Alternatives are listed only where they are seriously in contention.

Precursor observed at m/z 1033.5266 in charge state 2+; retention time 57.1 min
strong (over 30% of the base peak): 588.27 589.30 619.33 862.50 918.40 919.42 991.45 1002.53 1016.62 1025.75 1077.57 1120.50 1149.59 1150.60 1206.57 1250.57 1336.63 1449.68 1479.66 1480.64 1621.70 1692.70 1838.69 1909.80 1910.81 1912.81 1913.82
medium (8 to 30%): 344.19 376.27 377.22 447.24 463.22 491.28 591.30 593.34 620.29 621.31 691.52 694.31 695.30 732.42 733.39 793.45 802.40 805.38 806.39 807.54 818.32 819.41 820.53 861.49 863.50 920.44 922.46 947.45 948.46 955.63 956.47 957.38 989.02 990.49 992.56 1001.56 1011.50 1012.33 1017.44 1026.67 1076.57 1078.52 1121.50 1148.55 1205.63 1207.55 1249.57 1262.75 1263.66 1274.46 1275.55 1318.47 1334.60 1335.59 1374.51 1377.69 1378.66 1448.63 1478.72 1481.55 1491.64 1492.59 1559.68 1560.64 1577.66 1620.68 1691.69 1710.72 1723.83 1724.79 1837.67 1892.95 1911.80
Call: (tmt)-NFQLEEEEQNEAK(tmt)
P(correct): 90%
Modifications: a TMT 6/10/11-plex tag on the N-terminus and a TMT 6/10/11-plex tag on K13 | Chemical formula: C83[13C]8H142N20[15N]2O32 | Theoretical neutral mass: 2065.0370 Da | Mass error: +0.8 ppm | Intensity explained: 13% | Bonds covered: 10 of 12 | Protein: NEDD8 ultimate buster 1 (NUB1, Q9Y5A7) | Species: Homo sapiens
Interpreted peaks: b1 = 344.19, y1 = 376.27, y2 = 447.24, a2 = 463.22, b2 = 491.28, a3 = 591.30, b3 = 619.33, b3 13C = 620.29, b4 = 732.42, b4 13C = 733.39, y5 = 818.32, b5 = 861.49, y6 = 947.45, b6 = 990.49, y7 = 1076.57, y8 = 1205.63, y9 = 1334.60

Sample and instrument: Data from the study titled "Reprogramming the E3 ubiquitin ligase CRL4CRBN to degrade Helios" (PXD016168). Source species: Homo sapiens. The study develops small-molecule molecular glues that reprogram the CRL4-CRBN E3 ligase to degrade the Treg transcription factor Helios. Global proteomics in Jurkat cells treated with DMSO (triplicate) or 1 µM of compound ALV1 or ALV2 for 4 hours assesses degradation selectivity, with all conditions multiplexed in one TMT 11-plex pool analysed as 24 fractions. Conditions of this sample: run type: fraction series; strain: Jurkat; material: cells; health: T-cell acute lymphoblastic leukemia cell line; time: 4 hours; tmt channels: vehicle (DMSO) x3, ALV1 1 µM, ALV2 1 µM; fraction: 4. Protease used: trypsin. For these measurements the instrument was Orbitrap Fusion Lumos and fragmentation was done by CID. The fragment scans are low resolution (about ±0.5 m/z).